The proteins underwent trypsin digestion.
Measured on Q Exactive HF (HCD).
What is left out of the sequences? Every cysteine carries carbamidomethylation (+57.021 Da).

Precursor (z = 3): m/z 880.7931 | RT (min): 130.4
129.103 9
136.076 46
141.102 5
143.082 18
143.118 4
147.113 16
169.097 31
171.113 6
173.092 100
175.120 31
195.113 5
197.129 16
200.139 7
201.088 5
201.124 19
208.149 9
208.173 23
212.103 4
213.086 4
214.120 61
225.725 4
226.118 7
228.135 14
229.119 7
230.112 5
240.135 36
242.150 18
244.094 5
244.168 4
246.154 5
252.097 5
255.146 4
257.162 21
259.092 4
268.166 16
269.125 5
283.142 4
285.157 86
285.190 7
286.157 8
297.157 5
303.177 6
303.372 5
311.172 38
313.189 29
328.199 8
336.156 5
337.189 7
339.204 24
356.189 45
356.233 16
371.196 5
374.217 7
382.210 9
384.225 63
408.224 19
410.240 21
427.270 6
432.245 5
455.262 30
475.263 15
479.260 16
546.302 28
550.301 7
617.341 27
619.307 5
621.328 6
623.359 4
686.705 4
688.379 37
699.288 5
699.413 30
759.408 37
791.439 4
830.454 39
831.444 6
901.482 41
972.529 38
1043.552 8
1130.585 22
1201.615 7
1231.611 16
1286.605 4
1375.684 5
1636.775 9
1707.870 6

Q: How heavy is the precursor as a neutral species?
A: The expression (m/z − 1.00728) × 3 evaluates to 2639.357 Da.

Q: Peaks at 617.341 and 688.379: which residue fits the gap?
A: The observed gap, 71.038, agrees with the residue mass of alanine (A), 71.037.

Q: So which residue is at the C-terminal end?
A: Arginine [R].

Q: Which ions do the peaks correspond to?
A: 175.120: y1 +R | 246.154: y2 +A | 303.177: y3 +G | 374.217: y4 +A | 475.263: y5 +T | 546.302: y6 +A | 617.341: y7 +A | 688.379: y8 +A | 759.408: y9 +A | 830.454: y10 +A | 901.482: y11 +A | 972.529: y12 +A | 1043.552: y13 +A | 1130.585: y14 +S | 1201.615: y15 +A | 1375.684: y17 +SS | 1636.775: y20 +SSS | 143.082: b2 +AA | 214.120: b3 +A | 285.157: b4 +A | 384.225: b5 +V | 455.262: b6 +A | 623.359: b8 +PA | 791.439: b10 +PA | 286.157: y3-NH3 | 257.162: a4 | 356.233: a5 | 427.270: a6 | 141.102: AP-CO internal | 143.118: AV-CO internal | 169.097: AP internal | 171.113: AV internal | 173.092: AT internal | 212.103: AAS-H2O internal | 230.112: AAS internal | 240.135: APA internal | 242.150: AAV internal | 268.166: VAP internal | 311.172: APAA internal | 313.189: AAAV internal | 337.189: APAP internal | 339.204: AVAP internal | 382.210: PAAAA internal | 408.224: PAPAA internal | 479.260: PAPAAA internal

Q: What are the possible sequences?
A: AAAAVAPAPAAAASSSSSASAAAAAAAATAGAR
Reliability: 99%
Alternatives: none in contention

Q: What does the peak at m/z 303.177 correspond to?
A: Assignment for m/z 303.177: y3, i.e. the last 3 residues (GAR), charge 1+.